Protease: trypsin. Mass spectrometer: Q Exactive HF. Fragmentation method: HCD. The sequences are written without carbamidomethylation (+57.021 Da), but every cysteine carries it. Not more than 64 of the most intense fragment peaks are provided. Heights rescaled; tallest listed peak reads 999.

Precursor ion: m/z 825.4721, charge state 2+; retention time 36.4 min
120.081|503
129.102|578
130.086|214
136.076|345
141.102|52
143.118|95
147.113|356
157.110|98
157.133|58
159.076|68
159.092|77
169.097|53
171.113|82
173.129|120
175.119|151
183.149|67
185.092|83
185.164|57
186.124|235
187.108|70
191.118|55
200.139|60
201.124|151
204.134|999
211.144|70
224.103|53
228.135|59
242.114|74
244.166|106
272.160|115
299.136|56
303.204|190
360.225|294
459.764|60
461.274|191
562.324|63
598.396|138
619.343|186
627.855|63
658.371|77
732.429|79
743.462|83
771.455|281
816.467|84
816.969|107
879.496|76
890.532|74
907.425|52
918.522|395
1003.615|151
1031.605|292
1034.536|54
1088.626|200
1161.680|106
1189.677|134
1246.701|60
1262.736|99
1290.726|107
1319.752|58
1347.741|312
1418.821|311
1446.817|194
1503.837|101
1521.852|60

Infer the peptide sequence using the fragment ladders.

Precursor m/z = 825.4721, charge = 2+, neutral mass = 1648.930 Da.

y ladder, read from the C-terminal end, beginning with water plus a proton (19.018):
y1 147.113: +128.095 = K
y2 204.134: +57.021 = G
y3 303.204: +99.070 = V
y4 360.225: +57.021 = G
y5 461.274: +101.049 = T
y6 562.324: +101.050 = T
y7 619.343: +57.019 = G
y8 732.429: +113.086 = L/I
y9 879.496: +147.067 = F
The last y ion falls 770.44 short of MH+, which corresponds to a gap that this step does not resolve

b series, read from the N-terminus, starting from a proton (1.007):
b 658.371: +657.364 = a gap that this step does not resolve
b 771.455: +113.084 = L/I
b 918.522: +147.067 = F
b 1031.605: +113.083 = L/I
b 1088.626: +57.021 = G
b 1189.677: +101.051 = T
b 1290.726: +101.049 = T
b 1347.741: +57.015 = G
b 1446.817: +99.076 = V
b 1503.837: +57.020 = G
Spacing between the final b ion and MH+ minus water: 128.09 = K

Result: <gap 657.364>LFLGTTGVGK, incomplete where a mass is shown. L is written for L/I.

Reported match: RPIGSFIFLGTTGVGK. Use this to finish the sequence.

657.364: RPIGSF, 657.360 by calculation
Whole peptide: calculated 1648.930 Da, measured 1648.930.

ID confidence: 99%
Interpreted peaks: 204.134 y(2) | 129.102 y(1)-H2O | 120.081 Imm-F | 918.522 b(8) | 147.113 y(1) | 1347.741 b(13) | 1418.821 a(14) | 360.225 y(4) | 1031.605 b(9) | 771.455 b(7) | 186.124 y(2)-H2O | 130.086 y(1)-NH3 | 1088.626 b(10) | 1446.817 b(14) | 461.274 y(5) | 303.204 y(3) | 619.343 y(7) | 1003.615 a(9) | 1189.677 b(11) | 272.160 internal LGT | 1290.726 b(12) | 816.969 precursor-NH3²⁺ | 1161.680 a(11) | 1503.837 b(15) | 1262.736 a(12) | 143.118 internal IG-CO | 816.467 precursor-H2O²⁺ | 743.462 a(7) | 171.113 internal IG | 732.429 y(8) | 658.371 b(6) | 879.496 y(9) | 890.532 a(8) | 187.108 y(2)-NH3 | 211.144 internal PI | 159.076 internal GT | 183.149 internal PI-CO | 562.324 y(6) | 459.764 b(8)²⁺ | 1319.752 a(13)